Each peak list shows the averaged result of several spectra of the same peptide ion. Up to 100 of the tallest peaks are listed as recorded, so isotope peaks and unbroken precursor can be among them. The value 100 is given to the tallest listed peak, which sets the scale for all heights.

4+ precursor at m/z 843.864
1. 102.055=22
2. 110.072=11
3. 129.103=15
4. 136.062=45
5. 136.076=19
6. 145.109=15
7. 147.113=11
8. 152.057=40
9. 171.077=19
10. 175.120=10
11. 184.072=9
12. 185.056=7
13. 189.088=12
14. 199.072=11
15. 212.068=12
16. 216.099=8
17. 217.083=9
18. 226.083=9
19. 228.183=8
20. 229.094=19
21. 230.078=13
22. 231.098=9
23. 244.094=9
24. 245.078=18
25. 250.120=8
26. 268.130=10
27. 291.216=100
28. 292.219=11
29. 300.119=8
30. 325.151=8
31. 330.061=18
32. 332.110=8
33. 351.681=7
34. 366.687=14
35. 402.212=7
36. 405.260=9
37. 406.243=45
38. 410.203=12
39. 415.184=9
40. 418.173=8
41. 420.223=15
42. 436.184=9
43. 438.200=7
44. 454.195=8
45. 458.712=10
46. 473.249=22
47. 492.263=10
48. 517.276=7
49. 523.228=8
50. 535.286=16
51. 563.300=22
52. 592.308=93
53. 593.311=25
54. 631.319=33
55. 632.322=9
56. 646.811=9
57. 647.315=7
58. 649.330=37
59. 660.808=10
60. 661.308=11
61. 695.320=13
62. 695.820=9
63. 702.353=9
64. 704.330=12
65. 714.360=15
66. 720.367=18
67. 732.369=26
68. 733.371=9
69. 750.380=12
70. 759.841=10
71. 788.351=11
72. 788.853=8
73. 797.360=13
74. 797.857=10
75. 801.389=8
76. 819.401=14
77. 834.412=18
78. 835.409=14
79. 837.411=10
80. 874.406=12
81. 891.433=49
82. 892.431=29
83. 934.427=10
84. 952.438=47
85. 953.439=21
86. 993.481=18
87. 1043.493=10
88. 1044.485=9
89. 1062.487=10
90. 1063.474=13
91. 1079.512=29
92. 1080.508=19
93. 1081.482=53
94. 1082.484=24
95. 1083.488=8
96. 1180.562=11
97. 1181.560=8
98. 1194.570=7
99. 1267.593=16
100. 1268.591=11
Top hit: [iTRAQ4plex]-STSAASTSDEIS[Phospho]GSEGPSTESTSTGNQGEDK[iTRAQ4plex]
How sure: moderate
Runners-up: [iTRAQ4plex]-STSAASTSDEISGS[Phospho]EGPSTESTSTGNQGEDK[iTRAQ4plex], very weak; [iTRAQ4plex]-STSAASTSDEISGSEGPS[Phospho]TESTSTGNQGEDK[iTRAQ4plex], very weak
The doubt is over which residue is modified.
Organism: Plasmodium falciparum
Peak assignments, assuming the first: 102.055 E immonium, 145.109 cleaved tag, 171.077 TS-H2O internal, 189.088 TS internal, 199.072 SE-H2O internal, 217.083 SE internal, 231.098 TE internal, 245.078 DE internal, 291.216 y1, 292.219 y1 M+1, 332.110 SDE internal, 351.681 y5-H2O^2, 402.212 b3-H2O, 406.243 y2, 415.184 PSTE internal, 420.223 b3, 473.249 b4-H2O, 517.276 y3-H2O, 535.286 y3, 592.308 y4, 593.311 y4 M+1, 631.319 b6-H2O, 632.322 b6-H2O M+1, 649.330 b6, 702.353 y5-H2O, 720.367 y5, 732.369 b7-H2O, 733.371 b7-H2O M+1, 750.380 b7, 834.412 y6, 835.409 y6 M+1, 837.411 b8, 874.406 y7-NH3, 891.433 y7, 892.431 y7 M+1, 934.427 y17^2, 952.438 b9, 953.439 b9 M+1, 1062.487 y9-NH3, 1063.474 b10-H2O, 1079.512 y9, 1080.508 y9 M+1, 1081.482 b10, 1082.484 b10 M+1, 1083.488 b10 M+2, 1180.562 y10, 1181.560 y10 M+1, 1194.570 b11, 1267.593 y11, 1268.591 y11 M+1

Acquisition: The analysed material came from Plasmodium falciparum. Dissociation method: HCD.